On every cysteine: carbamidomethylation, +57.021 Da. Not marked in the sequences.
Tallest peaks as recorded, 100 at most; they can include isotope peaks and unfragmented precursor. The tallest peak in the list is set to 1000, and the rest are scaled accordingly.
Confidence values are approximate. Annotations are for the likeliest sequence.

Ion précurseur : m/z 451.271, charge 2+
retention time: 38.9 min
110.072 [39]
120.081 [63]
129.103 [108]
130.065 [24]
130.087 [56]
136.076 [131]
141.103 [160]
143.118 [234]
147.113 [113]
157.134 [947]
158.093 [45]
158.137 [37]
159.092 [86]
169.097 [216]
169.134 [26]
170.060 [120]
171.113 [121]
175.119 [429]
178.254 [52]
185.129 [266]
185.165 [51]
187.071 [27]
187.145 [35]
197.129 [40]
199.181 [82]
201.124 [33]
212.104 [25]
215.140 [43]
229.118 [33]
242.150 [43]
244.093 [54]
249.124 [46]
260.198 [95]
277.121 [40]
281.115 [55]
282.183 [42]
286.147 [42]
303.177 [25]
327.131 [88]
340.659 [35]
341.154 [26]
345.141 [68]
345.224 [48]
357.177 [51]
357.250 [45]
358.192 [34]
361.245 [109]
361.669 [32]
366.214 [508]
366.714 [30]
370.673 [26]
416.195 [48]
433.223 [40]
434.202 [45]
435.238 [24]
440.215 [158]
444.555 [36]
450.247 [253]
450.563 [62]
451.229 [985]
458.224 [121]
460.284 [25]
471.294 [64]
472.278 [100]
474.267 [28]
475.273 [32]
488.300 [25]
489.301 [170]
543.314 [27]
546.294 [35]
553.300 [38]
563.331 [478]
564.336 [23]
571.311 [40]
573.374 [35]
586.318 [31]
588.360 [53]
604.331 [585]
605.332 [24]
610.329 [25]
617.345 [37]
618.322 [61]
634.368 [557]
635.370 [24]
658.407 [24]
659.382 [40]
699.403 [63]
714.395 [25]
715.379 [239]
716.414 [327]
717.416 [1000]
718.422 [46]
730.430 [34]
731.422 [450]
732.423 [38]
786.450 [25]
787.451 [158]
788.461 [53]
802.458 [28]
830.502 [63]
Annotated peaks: 147.113 [y1 +K], 260.198 [y2 +L], 361.245 [y3 +T], 489.301 [y4 +Q], 604.331 [y5 +D], 717.416 [y6 +I], 830.502 [y7 +L], 185.129 [b2 +AL], 129.103 [y1-H2O], 130.087 [y1-NH3], 471.294 [y4-H2O], 472.278 [y4-NH3], 586.318 [y5-H2O], 699.403 [y6-H2O], 157.134 [a2], 327.131 [internal-DQT-H2O], 345.141 [internal-DQT], 357.177 [internal-IDQ], 458.224 [internal-IDQT], 158.137 [a2 M+1], 605.332 [y5 M+1], 718.422 [y6 M+1]
Rank 1: ALIDQTLK (confident)
Chemical formula: C40H72N10O13
Calculated mass: 900.5280 Da
Explained intensity: 35%
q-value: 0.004
Likely also present: VAPAIFQR (2+, m/z 451.27): 171.113 [b2], 175.119 [y1], 303.177 [y2], 450.247 [y3], 563.331 [y4], 634.368 [y5], 731.422 [y6], 802.458 [y7]

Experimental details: The sample under study is from Moorella thermoacetica ATCC 39073. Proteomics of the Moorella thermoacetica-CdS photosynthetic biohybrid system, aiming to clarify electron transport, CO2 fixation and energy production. Sample conditions: strain: ATCC 39073. Digestion protease: trypsin. Spectra were recorded on Orbitrap Fusion Lumos using HCD fragmentation.